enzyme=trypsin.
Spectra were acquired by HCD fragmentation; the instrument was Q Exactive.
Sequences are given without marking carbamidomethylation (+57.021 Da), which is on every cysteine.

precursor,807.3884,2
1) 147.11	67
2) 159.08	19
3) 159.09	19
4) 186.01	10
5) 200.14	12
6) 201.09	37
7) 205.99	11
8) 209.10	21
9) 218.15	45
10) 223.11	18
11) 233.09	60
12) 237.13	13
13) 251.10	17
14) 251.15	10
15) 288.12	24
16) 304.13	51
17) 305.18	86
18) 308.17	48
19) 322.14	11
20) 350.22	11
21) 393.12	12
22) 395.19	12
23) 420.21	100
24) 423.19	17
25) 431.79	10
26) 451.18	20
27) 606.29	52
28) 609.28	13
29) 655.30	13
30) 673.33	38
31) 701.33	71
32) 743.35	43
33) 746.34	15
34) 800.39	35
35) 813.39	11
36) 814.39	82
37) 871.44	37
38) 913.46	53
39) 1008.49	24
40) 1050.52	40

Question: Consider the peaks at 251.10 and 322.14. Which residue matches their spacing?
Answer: They sit 71.04 apart, and that matches alanine (A) (residue mass 71.04).

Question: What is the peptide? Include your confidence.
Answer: YSAELHVAHWN[Deamidated]SAK - 99%

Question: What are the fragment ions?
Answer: 147.11 = y1 | 218.15 = y2 | 305.18 = y3 | 420.21 = y4 | 606.29 = y5 | 743.35 = y6 | 814.39 = y7 | 913.46 = y8 | 1050.52 = y9 | 251.10 = b2 | 322.14 = b3 | 451.18 = b4 | 701.33 = b6 | 800.39 = b7 | 871.44 = b8 | 1008.49 = b9 | 655.30 = b11^2+ | 200.14 = y2-H2O | 673.33 = y12-H2O^2+ | 233.09 = b2-H2O | 304.13 = b3-H2O | 223.11 = a2 | 423.19 = a4 | 159.08 = internal SA | 201.09 = internal AE | 209.10 = internal AH | 237.13 = internal HV | 251.15 = internal LH | 288.12 = internal SAE | 308.17 = internal HVA | 350.22 = internal LHV | 159.09 = imm. W

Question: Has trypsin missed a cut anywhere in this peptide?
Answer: None.

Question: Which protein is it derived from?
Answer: Carbonic anhydrase 1 (CA1, P00915), residues 115 to 128.

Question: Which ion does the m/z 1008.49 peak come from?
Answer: m/z 1008.49: b9, the first 9 residues (YSAELHVAH), charge 1+.